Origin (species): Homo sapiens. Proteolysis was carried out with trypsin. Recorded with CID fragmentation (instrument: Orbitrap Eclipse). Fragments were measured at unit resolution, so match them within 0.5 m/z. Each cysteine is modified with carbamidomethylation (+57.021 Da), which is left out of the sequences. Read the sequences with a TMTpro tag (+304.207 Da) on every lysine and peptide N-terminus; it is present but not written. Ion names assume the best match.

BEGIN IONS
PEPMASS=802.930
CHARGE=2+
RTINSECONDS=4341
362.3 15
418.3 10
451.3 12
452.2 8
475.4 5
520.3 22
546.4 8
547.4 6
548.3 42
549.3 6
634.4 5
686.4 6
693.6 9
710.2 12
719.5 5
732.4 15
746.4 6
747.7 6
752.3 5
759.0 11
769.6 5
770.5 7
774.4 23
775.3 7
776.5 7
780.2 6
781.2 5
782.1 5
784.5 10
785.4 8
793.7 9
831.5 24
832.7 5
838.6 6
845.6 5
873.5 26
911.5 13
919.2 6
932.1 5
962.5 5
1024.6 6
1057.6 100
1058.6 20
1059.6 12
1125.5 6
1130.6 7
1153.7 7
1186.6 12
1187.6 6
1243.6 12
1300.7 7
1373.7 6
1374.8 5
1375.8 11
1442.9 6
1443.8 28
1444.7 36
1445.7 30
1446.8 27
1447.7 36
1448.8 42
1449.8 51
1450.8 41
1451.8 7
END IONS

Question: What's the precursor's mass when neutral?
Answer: 1603.845 Da = 2 × (m/z − 1.00728).

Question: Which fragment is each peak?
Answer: 418.3: y4 | 475.4: y5 | 546.4: y6 | 732.4: y7 | 831.5: y8 | 1057.6: y10 | 1243.6: y11 | 362.3: b1 | 548.3: b2 | 774.4: b4 | 873.5: b5 | 1059.6: b6 | 1130.6: b7 | 1187.6: b8 | 1373.7: b10 | 520.3: a2 | 746.4: a4 | 845.6: a5 | 793.7: precursor-H2O(2+) | 549.3: b2 13C | 775.3: b4 13C | 832.7: y8 13C | 1058.6: y10 13C | 1374.8: b10 13C

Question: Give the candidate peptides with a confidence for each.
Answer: GWPEVWAGSVGR
Certainty: 0.99
Not ruled out: none